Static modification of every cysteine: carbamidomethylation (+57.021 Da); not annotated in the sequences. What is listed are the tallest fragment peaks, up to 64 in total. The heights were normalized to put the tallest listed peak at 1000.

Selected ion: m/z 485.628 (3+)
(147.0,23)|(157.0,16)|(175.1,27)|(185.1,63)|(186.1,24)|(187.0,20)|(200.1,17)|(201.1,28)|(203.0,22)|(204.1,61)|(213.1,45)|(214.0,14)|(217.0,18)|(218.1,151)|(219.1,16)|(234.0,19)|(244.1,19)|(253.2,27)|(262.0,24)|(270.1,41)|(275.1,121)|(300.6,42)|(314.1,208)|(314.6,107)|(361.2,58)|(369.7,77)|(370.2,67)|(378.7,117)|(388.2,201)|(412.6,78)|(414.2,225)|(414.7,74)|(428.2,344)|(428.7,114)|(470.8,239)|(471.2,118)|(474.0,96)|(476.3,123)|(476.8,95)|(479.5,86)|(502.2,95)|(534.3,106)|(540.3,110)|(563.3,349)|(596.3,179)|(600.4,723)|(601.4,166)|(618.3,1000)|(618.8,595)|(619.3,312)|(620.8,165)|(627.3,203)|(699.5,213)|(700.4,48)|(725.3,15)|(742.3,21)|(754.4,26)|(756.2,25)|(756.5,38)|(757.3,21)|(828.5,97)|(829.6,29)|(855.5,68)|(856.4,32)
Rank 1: LRKNDEVIVLAGK, probability 0.99
Elemental formula: C64H115N19O19
Calculated monoisotopic mass: 1453.8617 Da
Share of listed intensity explained: 42%
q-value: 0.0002
Source protein: Large ribosomal subunit protein uL24 (rplX, A0A1E7YQM7)
Protein positions: 4-16
Taxon: Acidithiobacillus caldus
Neutral mass: 1453.862 Da
Ion assignments: y(1) (147.0); y(2) (204.1); y(3) (275.1); y(4) (388.2); y(6) (600.4); y(6)²⁺ (300.6); y(7) (699.5); y(8) (828.5); y(8)²⁺ (414.7); b(2) (270.1); b(5) (627.3); b(5)²⁺ (314.1); b(6) (756.5); b(6)²⁺ (378.7); b(7) (855.5); b(7)²⁺ (428.2); b(9)²⁺ (534.3); b(2)-NH3 (253.2); b(6)-H2O²⁺ (369.7); b(8)-NH3²⁺ or b(8)-H2O²⁺ (476.3); prec-H2O³⁺ (479.5); y(6) iso1 (601.4); y(7) iso1 (700.4); b(6) iso1 (757.3); y(8) iso1 (829.6); b(7) iso1 (856.4)

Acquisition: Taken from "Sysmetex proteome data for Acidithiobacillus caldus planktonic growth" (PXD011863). The sample was obtained from Acidithiobacillus caldus. The sample: material: planktonic cells. The digest was prepared with trypsin. MS/MS acquired on LTQ Orbitrap Elite. Fragment masses are of low resolution, good to about 0.5 m/z.